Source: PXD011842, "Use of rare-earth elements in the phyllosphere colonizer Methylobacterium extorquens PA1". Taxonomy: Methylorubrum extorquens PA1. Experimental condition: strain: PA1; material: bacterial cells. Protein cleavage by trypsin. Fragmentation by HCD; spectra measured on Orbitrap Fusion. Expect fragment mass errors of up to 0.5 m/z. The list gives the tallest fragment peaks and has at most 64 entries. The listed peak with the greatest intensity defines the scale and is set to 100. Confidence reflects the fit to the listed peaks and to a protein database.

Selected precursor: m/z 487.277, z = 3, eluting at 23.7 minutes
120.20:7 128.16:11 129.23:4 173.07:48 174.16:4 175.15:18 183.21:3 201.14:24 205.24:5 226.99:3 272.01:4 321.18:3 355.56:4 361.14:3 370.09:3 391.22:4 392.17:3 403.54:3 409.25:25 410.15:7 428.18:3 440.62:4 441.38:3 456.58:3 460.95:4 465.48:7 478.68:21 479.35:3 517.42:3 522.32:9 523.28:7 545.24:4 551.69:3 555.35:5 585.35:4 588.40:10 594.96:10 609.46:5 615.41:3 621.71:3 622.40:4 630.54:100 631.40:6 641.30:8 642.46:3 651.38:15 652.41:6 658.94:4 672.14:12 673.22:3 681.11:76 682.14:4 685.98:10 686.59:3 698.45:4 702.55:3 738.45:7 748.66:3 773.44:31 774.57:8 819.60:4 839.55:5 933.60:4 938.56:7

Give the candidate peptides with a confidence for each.
VTAVRNPAELPHR (99%)

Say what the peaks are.
a2+ 173.07
y1+ 175.15
b2+ 201.14
b6++ 321.18
y3+ 409.25
y4+ 522.32
y10++ 594.96
y11++ 630.54
b6+ 641.30
b6+ iso1 642.46
y5+ 651.38
y5+ iso1 652.41
y12-H2O++ 672.14
y12++ 681.11
b7+ 738.45
y7+ 819.60
y8+ 933.60
b9+ 938.56

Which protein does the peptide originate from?
Glyceraldehyde-3-phosphate dehydrogenase (gapA, A0A1P8QU99), residues 76 to 88 (not unique: other genes encoding it, 1).

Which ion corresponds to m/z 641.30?
That's b6+ at m/z 641.30, in other words the first 6 residues (VTAVRN), charge 1+.